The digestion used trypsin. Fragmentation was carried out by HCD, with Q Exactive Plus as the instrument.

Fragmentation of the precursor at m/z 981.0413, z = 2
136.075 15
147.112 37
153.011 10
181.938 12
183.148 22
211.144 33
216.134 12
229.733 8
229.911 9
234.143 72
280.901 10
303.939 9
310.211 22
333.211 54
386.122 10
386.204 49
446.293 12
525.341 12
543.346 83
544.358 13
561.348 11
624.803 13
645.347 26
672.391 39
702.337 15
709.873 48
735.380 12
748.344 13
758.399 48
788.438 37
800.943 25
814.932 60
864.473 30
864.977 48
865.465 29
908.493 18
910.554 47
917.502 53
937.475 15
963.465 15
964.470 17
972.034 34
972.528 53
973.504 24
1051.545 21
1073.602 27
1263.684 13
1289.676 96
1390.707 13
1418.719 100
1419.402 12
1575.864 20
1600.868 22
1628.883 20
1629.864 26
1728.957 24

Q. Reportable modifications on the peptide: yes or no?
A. No, none.

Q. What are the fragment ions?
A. 147.112 [y1 +K]; 234.143 [y2 +S]; 333.211 [y3 +V]; 446.293 [y4 +L]; 543.346 [y5 +P]; 672.391 [y6 +E]; 1051.545 [y9 +YTD]; 1263.684 [y11 +LV]; 1575.864 [y14 +GRV]; 788.438 [y14++]; 386.204 [b4]; 910.554 [b9]; 1073.602 [b10 +Y]; 1289.676 [b12 +TD]; 645.347 [b12++]; 1418.719 [b13 +E]; 709.873 [b13++]; 758.399 [b14++ +P]; 1628.883 [b15 +L]; 814.932 [b15++]; 864.473 [b16++ +V]; 216.134 [y2-H2O]; 525.341 [y5-H2O]; 908.493 [y17-NH3++]; 1600.868 [a15]; 972.034 [parent-H2O++]; 972.528 [parent-NH3++]; 183.148 [internal-PL-CO]; 211.144 [internal-PL]; 310.211 [internal-PLV]; 136.075 [immonium Y]; 864.977 [b16++ M+1]

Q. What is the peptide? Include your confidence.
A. KAADGRVLVYTDEPLVSK [high]

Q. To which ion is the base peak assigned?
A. The peak at m/z 1418.719 is assigned to b13, which represents the first 13 residues (KAADGRVLVYTDE), charge 1+.

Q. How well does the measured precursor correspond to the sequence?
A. Error +2.6 ppm vs. calculated m/z 981.0387.